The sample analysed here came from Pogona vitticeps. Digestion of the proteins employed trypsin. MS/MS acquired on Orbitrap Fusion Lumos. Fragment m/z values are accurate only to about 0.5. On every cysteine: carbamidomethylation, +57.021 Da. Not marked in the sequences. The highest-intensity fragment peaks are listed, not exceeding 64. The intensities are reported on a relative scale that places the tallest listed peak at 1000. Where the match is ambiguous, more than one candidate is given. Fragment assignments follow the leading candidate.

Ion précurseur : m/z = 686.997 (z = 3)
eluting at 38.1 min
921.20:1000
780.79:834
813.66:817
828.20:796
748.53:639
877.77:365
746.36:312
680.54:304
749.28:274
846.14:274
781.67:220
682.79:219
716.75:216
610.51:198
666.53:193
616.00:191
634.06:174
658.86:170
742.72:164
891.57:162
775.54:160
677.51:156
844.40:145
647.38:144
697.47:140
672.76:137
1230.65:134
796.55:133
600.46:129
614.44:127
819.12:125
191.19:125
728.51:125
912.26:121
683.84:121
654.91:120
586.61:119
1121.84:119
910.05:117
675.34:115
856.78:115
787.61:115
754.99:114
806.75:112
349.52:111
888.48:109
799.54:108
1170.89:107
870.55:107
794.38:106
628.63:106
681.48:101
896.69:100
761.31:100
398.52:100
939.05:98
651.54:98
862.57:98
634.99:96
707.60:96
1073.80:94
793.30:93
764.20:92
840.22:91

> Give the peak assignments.
616.00 -> y11++ | 666.53 -> y12++ | 746.36 -> y13++ | 754.99 -> b13++ | 794.38 -> y7 | 796.55 -> b14-H2O++ | 828.20 -> y14++ | 877.77 -> y15++ | 891.57 -> y8 | 921.20 -> y16++ | 1230.65 -> y11

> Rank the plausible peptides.
SMSVYCTPNKPSRTAMTK
Certainty: 99%

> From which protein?
Calcium-transporting ATPase (ATP2A2, A0ABM5F2E0), residues 493 to 510.

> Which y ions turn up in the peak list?
y7, y8, y11, y12, y13, y14, y15 and y16.